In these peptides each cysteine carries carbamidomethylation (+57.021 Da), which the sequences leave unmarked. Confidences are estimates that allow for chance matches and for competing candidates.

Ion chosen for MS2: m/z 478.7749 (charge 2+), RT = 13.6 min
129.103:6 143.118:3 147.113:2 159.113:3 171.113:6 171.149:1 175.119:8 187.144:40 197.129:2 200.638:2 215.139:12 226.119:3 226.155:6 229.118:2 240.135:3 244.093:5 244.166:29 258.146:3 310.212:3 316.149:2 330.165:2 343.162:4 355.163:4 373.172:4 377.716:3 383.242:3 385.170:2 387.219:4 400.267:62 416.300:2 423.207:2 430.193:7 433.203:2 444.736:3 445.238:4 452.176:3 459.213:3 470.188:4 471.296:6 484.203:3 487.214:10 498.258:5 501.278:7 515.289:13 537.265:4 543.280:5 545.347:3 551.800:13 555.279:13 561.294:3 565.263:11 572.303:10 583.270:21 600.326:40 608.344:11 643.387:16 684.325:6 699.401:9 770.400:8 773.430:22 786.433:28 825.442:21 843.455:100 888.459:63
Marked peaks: 147.113 = y1; 244.166 = y2; 471.296 = y4; 600.326 = y5; 699.401 = y6; 786.433 = y7; 843.455 = y8; 171.113 = b2; 258.146 = b3; 129.103 = y1-H2O; 226.155 = y2-H2O; 825.442 = y8-H2O; 240.135 = b3-H2O; 583.270 = b6-NH3; 143.118 = a2; 316.149 = int SVE; 343.162 = int VEN; 373.172 = int GSVE; 430.193 = int SVEN
First choice: IGSVENIPK
Conf.: firm
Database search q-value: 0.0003 | Protein match: Citrate synthase (PPAR00522_LOCUS16963, A0A7S0VEM7) | Protein positions: 317-325 | Measured neutral mass: 955.535 Da | Order not fixed by the main ion series: N6-I7

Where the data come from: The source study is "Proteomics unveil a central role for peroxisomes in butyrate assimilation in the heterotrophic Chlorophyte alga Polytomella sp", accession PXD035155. Taxonomy: Polytomella sp. SAG 198.80. Experimental condition: strain: SAG 198.80; material: cells; medium: HBP medium with butyrate (1 gC/L); time: exponential growth phase. For digestion, trypsin was used. The data come from Q Exactive HF.